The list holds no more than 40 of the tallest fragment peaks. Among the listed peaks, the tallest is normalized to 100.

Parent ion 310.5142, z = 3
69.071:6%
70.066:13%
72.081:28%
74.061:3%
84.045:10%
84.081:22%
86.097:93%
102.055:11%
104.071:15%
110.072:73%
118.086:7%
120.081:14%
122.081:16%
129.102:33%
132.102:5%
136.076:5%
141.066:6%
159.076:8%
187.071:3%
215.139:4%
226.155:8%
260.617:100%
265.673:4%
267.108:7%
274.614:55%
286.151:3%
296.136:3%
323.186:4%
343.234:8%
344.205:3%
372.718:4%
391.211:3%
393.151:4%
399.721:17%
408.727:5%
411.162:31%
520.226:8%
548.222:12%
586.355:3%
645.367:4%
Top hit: IETDKPKV 98%
Molecular formula: C41H72N10O14 | Calculated mass: 928.5229 Da | Cleavages seen: 5 of 7 | From protein: Coatomer subunit delta (ARCN1, P48444) | Location: 205-212 | Species: Homo sapiens | Neutral mass: 928.521 Da
Matched peaks: [(70.066, "immonium P"), (72.081, "immonium V"), (74.061, "immonium T"), (84.045, "immonium E-H2O"), (84.081, "immonium K-NH3"), (86.097, "immonium L/I"), (102.055, "immonium E"), (118.086, "y1"), (215.139, "a2"), (343.234, "y3"), (344.205, "y6^2"), (399.721, "y7-H2O^2"), (408.727, "y7^2"), (586.355, "y5")]

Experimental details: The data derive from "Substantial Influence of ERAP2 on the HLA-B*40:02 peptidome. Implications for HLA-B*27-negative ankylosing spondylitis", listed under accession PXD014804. The specimen is from Homo sapiens. The spectra come from peptides that were not subjected to protease digestion. The instrument was Q Exactive, and the fragmentation method was HCD.